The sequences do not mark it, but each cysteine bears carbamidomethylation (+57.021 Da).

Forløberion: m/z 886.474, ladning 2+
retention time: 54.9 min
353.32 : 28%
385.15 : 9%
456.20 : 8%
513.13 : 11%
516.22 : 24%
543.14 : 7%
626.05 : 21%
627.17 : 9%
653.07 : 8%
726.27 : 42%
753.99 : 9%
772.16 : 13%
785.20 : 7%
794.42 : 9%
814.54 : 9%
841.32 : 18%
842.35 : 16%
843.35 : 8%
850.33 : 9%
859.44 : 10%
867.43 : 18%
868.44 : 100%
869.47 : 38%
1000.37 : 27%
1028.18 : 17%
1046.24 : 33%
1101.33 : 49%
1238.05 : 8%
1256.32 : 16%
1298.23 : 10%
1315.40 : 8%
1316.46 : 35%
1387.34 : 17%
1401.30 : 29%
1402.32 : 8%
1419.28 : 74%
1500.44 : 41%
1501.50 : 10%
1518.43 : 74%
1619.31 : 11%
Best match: AITVASQTNCPLYVTK(+6)
Estimated confidence: 0.99
Mods: a heavy SILAC label on K16
Theoretical neutral mass: 1770.9281 Da
Share of listed intensity explained: 61%
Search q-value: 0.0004
Neutral mass: 1770.933 Da
Order taken from the database: A1-I2, T3-V4, N9-C10, P11-L12, T15-K16
What each peak is:
b4	385.15
b5	456.20
y4	516.22
b6	543.14
b7-H2O	653.07
y6	726.27
b8-H2O	753.99
b8	772.16
y14-H2O++	785.20
y14++	794.42
y8	1000.37
b10-H2O	1028.18
b10	1046.24
y9	1101.33
b12	1256.32
y11	1316.46
y12	1387.34
b13-H2O	1401.30
b13	1419.28
b14-H2O	1500.44
b14	1518.43

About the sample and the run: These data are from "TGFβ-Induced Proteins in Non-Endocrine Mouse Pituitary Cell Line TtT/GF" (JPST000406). Material from Mus musculus was analysed. Sample conditions: strain: TtT/GF; material: cultured cells; silac mix: vehicle (light) and SB431542 TGFβ receptor I inhibitor (heavy); fraction: fraction 21. enzyme=trypsin. Data were collected on LTQ Orbitrap. Fragment m/z values are accurate only to about 0.5.